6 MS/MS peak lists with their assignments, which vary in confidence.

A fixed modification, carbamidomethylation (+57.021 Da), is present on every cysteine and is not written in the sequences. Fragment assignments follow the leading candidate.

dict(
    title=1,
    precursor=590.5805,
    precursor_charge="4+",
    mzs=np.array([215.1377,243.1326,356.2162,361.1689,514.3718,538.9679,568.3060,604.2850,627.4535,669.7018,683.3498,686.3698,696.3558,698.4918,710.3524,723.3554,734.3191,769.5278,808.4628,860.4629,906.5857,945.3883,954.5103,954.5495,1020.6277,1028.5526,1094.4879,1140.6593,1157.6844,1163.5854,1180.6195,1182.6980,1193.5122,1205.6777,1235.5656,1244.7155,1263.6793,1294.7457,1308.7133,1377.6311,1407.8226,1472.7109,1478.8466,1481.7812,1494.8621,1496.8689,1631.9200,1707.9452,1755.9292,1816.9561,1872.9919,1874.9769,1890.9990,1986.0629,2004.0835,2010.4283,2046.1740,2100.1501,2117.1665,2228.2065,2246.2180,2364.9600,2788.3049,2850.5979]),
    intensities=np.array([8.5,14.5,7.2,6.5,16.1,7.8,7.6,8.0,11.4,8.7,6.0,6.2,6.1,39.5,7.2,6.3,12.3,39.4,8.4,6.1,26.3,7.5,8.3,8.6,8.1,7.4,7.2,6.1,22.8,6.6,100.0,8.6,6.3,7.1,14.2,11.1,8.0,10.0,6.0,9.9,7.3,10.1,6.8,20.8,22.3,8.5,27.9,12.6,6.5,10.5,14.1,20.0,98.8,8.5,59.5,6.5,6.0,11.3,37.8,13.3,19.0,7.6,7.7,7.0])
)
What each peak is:
* 215.1377 = a2
* 243.1326 = b2
* 356.2162 = b3
* 514.3718 = y4
* 627.4535 = y5
* 698.4918 = y6
* 769.5278 = y7
* 906.5857 = y8
* 1020.6277 = y9
* 1140.6593 = y10-NH3
* 1157.6844 = y10
* 1294.7457 = y11
* 1407.8226 = y12
* 1494.8621 = y13
* 1631.9200 = y14
* 1816.9561 = y16-NH3
* 1872.9919 = y17-H2O
* 1890.9990 = y17
* 1986.0629 = y18-H2O
* 2004.0835 = y18
* 2100.1501 = y19-NH3
* 2117.1665 = y19
* 2228.2065 = y20-H2O
* 2246.2180 = y20
Best hit: LELLGSDHSLHHNHAALILIR
Chance of being right: 0.99
Alternatives: none close

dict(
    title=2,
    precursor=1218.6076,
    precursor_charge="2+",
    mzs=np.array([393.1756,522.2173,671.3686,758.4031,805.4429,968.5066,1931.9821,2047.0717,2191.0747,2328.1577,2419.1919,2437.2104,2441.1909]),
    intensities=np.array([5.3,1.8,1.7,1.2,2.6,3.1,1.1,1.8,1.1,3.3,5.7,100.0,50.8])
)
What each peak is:
* 671.3686 = y6
* 758.4031 = y7
* 1931.9821 = y18-NH3
* 2191.0747 = b21
Best hit: VPSGFYVGSYVHGVTQSPSLQNL
Chance of being right: 0.60
Alternatives: something else, 0.40

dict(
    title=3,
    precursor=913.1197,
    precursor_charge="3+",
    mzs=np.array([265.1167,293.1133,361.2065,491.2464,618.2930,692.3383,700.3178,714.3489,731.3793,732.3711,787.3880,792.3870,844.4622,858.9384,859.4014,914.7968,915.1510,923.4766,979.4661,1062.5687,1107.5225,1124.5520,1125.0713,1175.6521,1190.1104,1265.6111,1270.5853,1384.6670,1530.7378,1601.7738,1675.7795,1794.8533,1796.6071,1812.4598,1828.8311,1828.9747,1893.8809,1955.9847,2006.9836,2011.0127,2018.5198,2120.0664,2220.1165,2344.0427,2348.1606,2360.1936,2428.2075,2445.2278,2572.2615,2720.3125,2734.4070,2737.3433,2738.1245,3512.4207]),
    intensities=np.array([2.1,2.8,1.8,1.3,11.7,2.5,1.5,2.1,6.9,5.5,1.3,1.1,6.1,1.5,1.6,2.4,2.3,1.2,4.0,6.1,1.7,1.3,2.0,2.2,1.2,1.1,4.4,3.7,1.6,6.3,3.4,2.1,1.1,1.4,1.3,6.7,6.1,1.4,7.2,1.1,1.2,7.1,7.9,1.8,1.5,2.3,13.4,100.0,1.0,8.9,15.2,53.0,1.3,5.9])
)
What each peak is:
* 265.1167 = a2
* 293.1133 = b2
* 618.2930 = y5
* 700.3178 = b11^2+
* 714.3489 = b6-H2O
* 731.3793 = y6
* 844.4622 = y7
* 923.4766 = y15^2+
* 1062.5687 = y9
* 1124.5520 = b18^2+
* 1175.6521 = y10
* 1675.7795 = b13
* 1893.8809 = b15
* 2006.9836 = b16
* 2120.0664 = b17
* 2220.1165 = y18
* 2348.1606 = y19
* 2428.2075 = y20-NH3
* 2445.2278 = y20
* 2737.3433 = parent
Best hit: YEPQTICEHLQYLFALLQNSNR
Chance of being right: 0.99
Alternatives: none close

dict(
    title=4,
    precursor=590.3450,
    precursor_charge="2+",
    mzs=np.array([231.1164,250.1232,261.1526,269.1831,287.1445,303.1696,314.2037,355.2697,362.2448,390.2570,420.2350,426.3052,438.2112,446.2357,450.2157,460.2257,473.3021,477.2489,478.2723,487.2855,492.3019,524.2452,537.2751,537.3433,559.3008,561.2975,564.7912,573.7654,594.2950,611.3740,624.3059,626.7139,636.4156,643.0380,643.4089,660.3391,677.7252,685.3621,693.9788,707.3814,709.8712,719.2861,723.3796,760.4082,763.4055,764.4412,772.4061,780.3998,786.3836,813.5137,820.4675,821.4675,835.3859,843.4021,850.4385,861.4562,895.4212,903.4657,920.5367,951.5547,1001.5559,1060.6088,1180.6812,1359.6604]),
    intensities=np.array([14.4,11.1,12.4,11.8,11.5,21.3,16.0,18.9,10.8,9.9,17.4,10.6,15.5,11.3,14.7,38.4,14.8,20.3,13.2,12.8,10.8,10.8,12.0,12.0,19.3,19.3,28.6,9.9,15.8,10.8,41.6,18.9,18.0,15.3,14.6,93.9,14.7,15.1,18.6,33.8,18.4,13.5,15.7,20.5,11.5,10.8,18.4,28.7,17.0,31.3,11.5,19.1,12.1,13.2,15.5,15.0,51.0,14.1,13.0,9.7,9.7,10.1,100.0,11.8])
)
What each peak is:
* 261.1526 = y2
* 438.2112 = b4
* 473.3021 = y4
* 537.2751 = b5
* 594.2950 = b6
* 643.4089 = y6
* 707.3814 = b7
* 813.5137 = y8
* 820.4675 = b8
Best hit: TQHAVGIIVNK
Chance of being right: 0.85
Alternatives: something else, 0.15

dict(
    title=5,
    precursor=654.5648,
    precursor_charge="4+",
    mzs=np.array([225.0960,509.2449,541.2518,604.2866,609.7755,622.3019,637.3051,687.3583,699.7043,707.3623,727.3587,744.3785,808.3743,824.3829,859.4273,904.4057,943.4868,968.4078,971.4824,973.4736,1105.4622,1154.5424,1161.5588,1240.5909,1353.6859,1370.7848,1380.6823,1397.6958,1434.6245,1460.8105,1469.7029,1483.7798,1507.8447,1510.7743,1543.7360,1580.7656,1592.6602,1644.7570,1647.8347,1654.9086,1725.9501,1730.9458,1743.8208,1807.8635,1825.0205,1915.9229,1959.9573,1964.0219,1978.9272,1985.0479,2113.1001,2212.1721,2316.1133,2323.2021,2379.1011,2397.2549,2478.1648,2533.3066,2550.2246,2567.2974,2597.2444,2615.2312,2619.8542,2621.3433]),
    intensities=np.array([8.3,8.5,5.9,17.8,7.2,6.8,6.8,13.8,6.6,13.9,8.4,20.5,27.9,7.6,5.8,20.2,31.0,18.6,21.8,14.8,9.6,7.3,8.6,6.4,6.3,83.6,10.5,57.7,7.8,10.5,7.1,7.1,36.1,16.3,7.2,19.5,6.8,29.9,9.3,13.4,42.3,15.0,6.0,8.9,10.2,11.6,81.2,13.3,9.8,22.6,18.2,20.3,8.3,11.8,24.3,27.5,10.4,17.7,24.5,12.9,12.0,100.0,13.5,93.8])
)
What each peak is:
* 604.2866 = y6
* 609.7755 = y11^2+
* 622.3019 = b16^3+
* 687.3583 = y7-CH4SO
* 744.3785 = y8-CH4SO
* 808.3743 = y8
* 904.4057 = y9-CH4SO
* 943.4868 = a8
* 968.4078 = y9
* 971.4824 = b8
* 1105.4622 = y10
* 1154.5424 = y11-CH4SO
* 1397.6958 = b12
* 1434.6245 = y13
* 1510.7743 = b13
* 1580.7656 = y15-CH4SO
* 1644.7570 = y15
* 1647.8347 = b14
* 1807.8635 = b15
* 2379.1011 = y21
* 2478.1648 = y22
* 2615.2312 = parent
Best hit: HVWSQHT(-h2o)LPITDLHCGFGGPM(ox)AR
Chance of being right: 0.20
Alternatives: HVWS(-h2o)QHTLPITDLHCGFGGPM(ox)AR, 0.15; something else, 0.65
Positional isomers that this scan does not fully resolve.

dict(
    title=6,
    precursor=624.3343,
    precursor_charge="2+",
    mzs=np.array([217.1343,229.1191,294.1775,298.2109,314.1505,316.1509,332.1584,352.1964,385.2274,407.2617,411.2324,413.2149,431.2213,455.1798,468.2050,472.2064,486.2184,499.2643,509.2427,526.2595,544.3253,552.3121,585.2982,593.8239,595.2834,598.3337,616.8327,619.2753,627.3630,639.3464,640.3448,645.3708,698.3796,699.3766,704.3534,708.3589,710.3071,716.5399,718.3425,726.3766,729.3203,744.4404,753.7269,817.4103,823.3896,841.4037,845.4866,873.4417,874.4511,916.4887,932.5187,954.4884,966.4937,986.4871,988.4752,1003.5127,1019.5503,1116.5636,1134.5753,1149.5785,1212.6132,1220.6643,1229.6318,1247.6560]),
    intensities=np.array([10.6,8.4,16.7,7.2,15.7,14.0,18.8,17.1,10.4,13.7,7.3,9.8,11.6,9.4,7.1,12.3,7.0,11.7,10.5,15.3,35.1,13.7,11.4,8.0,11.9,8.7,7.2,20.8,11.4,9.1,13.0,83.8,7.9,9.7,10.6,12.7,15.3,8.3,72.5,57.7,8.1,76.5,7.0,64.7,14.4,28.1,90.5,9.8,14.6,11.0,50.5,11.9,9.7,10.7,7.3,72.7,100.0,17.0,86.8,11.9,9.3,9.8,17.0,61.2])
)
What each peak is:
* 229.1191 = b2
* 294.1775 = y2
* 316.1509 = b3
* 352.1964 = internal THL
* 407.2617 = y3
* 486.2184 = b5-H2O
* 499.2643 = internal THLF
* 544.3253 = y4
* 627.3630 = y5-H2O
* 645.3708 = y5
* 704.3534 = b7
* 744.4404 = y6
* 823.3896 = b8-H2O
* 841.4037 = b8
* 845.4866 = y7
* 932.5187 = y8
* 954.4884 = b9
* 1019.5503 = y9
* 1116.5636 = y10-H2O
* 1134.5753 = y10
* 1247.6560 = parent
Best hit: LDSSTVTHLFK
Chance of being right: 0.99
Alternatives: none close

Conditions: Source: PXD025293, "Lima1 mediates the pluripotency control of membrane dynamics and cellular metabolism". Origin (species): Mus musculus. Proteins were digested with trypsin. Which instrument? timsTOF Pro. Where isotope peaks gave a fragment's charge, it was converted to its singly charged m/z.